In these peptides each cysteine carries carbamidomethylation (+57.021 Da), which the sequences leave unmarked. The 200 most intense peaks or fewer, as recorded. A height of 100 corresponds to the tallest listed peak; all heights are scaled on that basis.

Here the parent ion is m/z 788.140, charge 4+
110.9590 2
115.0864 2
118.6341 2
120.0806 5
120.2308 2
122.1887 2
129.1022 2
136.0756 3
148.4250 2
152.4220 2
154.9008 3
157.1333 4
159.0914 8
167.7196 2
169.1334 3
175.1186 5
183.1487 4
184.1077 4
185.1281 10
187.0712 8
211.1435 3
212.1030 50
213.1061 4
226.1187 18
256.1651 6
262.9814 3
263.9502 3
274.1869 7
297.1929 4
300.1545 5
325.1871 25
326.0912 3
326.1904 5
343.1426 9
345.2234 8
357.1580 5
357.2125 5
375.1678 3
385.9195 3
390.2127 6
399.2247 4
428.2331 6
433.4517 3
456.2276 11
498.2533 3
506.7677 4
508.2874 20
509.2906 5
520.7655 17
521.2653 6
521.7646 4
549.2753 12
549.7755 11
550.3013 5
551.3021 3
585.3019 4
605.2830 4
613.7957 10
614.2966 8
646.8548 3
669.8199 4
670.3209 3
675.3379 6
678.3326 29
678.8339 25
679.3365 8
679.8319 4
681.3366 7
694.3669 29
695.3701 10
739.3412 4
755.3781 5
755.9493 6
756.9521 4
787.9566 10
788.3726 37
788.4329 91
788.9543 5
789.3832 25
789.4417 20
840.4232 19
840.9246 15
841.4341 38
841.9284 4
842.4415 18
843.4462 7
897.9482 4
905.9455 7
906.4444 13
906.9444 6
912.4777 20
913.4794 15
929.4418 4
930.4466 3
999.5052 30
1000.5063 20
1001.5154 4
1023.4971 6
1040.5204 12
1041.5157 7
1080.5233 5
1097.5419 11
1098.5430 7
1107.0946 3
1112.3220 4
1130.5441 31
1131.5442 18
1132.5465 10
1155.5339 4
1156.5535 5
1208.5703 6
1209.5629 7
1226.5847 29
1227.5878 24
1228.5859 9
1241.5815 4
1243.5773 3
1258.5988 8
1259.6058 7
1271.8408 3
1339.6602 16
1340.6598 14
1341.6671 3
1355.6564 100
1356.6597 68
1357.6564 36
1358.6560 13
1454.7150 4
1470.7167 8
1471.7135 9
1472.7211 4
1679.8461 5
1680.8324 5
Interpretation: IAATME[-18.0106]NAQKGEIMPNIPQMSAFWYAVR (70%)
Assignments:
y11: 1355.6564
y11 M+1: 1356.6597
internal-PN: 212.1030
y6: 841.4341
y11 M+2: 1357.6564
y9: 1130.5441
y8: 999.5052
b12: 1226.5847
y5: 694.3669
y11²⁺: 678.3326
internal-PNI: 325.1871
y11²⁺ M+1: 678.8339
b12 M+1: 1227.5878
y4: 508.2874
y7: 912.4777
y8 M+1: 1000.5063
y14²⁺: 840.4232
y6 M+1: 842.4415
internal-PQ: 226.1187
y9 M+1: 1131.5442
b10²⁺: 520.7655
b13: 1339.6602
y14²⁺ M+1: 840.9246
y7 M+1: 913.4794
b13 M+1: 1340.6598
y15²⁺ M+1: 906.4444
y11 M+3: 1358.6560
b10: 1040.5204
b11²⁺: 549.2753
b11: 1097.5419
internal-IMPN: 456.2276
b11²⁺ M+1: 549.7755
y5 M+1: 695.3701
b12²⁺: 613.7957
b2: 185.1281
y9 M+2: 1132.5465
internal-MPN: 343.1426
b14 M+1: 1471.7135
b12 M+2: 1228.5859
imm. W: 159.0914
b12²⁺ M+1: 614.2966
y3: 345.2234
internal-GE: 187.0712
y11²⁺ M+2: 679.3365
b14: 1470.7167
y10: 1258.5988
y10 M+1: 1259.6058
b10 M+1: 1041.5157
b12-NH3: 1209.5629
internal-PNIPQM: 681.3366
y6 M+2: 843.4462
y2: 274.1869
b11 M+1: 1098.5430
y15²⁺: 905.9455
b3: 256.1651
y15²⁺ M+2: 906.9444
b10-NH3: 1023.4971
b10²⁺ M+1: 521.2653
b12-H2O: 1208.5703
internal-PQM: 357.1580
y14: 1679.8461
b11-NH3: 1080.5233
internal-GEI: 300.1545
internal-PNIPQ: 550.3013
imm. F: 120.0806
y1: 175.1186
y4 M+1: 509.2906
internal-PNI M+1: 326.1904
b4: 357.2125
y11-NH3²⁺: 669.8199
a2: 157.1333
b12-NH3²⁺: 605.2830
b10²⁺ M+2: 521.7646
internal-IP-CO: 183.1487
y11²⁺ M+3: 679.8319
b17²⁺: 897.9482
b14 M+2: 1472.7211
internal-PN-CO: 184.1077
internal-PN M+1: 213.1061
y8 M+2: 1001.5154
y10-NH3: 1241.5815
internal-IP: 211.1435
y11-NH3²⁺ M+1: 670.3209
internal-AATM: 375.1678
imm. Y: 136.0756
b13 M+2: 1341.6671
internal-PNIPQ M+1: 551.3021

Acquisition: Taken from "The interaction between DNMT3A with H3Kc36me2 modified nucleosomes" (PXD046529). Material from Homo sapiens was analysed. DNMT3A1(1-427):H3Kc36me2 nucleosome complex cross-linked with EDC/sulfo-NHS, high-MW SDS-PAGE bands excised, trypsin digested, StageTip desalted; EASY-Spray 50 cm C18 nanoLC, Orbitrap Fusion Lumos, DDA, HCD, high/high acquisition. Enzymatic digestion was performed using trypsin. The data come from Orbitrap Fusion Lumos.